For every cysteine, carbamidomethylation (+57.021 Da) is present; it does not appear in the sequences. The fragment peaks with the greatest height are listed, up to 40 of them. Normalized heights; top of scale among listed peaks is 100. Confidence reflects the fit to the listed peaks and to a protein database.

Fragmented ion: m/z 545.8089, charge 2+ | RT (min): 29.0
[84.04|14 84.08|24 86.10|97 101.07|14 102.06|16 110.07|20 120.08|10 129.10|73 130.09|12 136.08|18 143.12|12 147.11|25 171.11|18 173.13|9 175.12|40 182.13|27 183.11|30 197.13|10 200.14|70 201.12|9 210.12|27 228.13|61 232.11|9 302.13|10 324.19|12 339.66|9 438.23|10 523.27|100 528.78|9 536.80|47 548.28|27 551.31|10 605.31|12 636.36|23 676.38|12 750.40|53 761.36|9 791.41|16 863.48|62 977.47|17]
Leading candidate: QVINLPNHR, 99%
PTMs: none | Elemental formula: C47H79N17O13 | Calculated mass: 1089.6043 Da | Intensity explained: 61% | Protein: Uncharacterized protein (A0A7M7PWV4) | Residues: 309-317 | Organism: Nasonia vitripennis | Measured neutral mass: 1089.603 Da | Residues whose order the peaks leave open: Q1-V2, P6-H8
Fragment ions:
523.27,y4+
86.10,L/I immonium
200.14,a2+
863.48,y7+
228.13,b2+
750.40,y6+
536.80,precursor-H2O++
175.12,y1+
210.12,b2-H2O+
636.36,y5+
110.07,H immonium
84.04,Q-NH3 immonium
101.07,a1+
324.19,b3-NH3+
438.23,b4-NH3+
551.31,b5-NH3+

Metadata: The sample was obtained from Nasonia vitripennis. Peptides were generated by digestion with trypsin. Source instrument: Q Exactive HF.